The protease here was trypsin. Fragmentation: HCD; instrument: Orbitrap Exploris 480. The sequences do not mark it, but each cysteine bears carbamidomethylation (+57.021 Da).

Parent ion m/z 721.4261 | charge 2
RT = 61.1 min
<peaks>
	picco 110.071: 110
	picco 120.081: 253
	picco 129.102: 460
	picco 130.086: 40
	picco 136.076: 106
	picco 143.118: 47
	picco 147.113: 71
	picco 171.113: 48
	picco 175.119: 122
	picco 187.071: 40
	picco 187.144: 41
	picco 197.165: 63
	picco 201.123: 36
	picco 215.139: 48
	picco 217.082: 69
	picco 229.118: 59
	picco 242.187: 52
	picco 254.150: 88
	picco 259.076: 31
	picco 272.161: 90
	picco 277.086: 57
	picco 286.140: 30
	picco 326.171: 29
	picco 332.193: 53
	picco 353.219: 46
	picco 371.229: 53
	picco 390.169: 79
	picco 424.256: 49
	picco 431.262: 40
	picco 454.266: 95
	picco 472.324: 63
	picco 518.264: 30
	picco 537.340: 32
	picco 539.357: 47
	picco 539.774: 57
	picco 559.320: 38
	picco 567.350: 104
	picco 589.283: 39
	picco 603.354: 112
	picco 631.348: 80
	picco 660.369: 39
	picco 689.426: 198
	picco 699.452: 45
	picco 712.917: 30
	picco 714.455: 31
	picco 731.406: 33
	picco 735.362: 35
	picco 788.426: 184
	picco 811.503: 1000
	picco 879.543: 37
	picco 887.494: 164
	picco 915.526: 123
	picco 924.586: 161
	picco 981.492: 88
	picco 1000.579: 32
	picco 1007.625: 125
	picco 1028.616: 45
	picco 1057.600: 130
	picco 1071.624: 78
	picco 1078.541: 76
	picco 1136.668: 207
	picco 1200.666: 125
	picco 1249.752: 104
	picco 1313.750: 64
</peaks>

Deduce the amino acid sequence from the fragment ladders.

The precursor at m/z 721.4261 with charge 2+ has a neutral mass of 1440.838 Da.

y ions in order from the C-terminus, measured from water plus a proton (19.018):
y1 175.119: +156.101 = R
y? 472.324: +297.205 = an unread stretch
y? 714.455: +242.131 = possibly E + L/I, or K + N (order not shown)
y? 811.503: +97.048 = P
y? 924.586: +113.083 = L/I
y? 1071.624: +147.038 = M(+15.99)
y? 1200.666: +129.042 = E
y? 1313.750: +113.084 = L/I
Step from the last y ion to MH+: 128.09 = K

b series | from N-terminus | start H+ (1.007):
b2 242.187: +241.180 = possibly K + L/I (order not shown)
b3 371.229: +129.042 = E
b4 518.264: +147.035 = M(+15.99)
b5 631.348: +113.084 = L/I

Together the steps give KLEM[Oxidation]LP<242.131><297.205>R, with each open stretch written as its mass. Each L may be isoleucine.

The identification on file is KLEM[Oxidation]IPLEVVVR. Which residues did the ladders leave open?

Gap 242.131 -> LE (242.127)
Gap 297.205 -> VVV (297.205)
Total: 1440.837 Da calculated, 1440.838 Da from the precursor.

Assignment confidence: 99%
Fragment matches:
  811.503 y7+
  1136.668 y10-CH4SO+
  689.426 prec-CH4SO++
  924.586 y8+
  1007.625 y9-CH4SO+
  1200.666 y10+
  175.119 y1+
  603.354 a5+
  567.350 b5-CH4SO+
  1249.752 y11-CH4SO+
  454.266 b4-CH4SO+
  631.348 b5+
  390.169 int LEM[Oxidation]
  1071.624 y9+
  1313.750 y11+
  472.324 y4+
  371.229 b3+
  242.187 b2+
  353.219 b3-H2O+
  714.455 y6+
  518.264 b4+
  712.917 prec-NH3++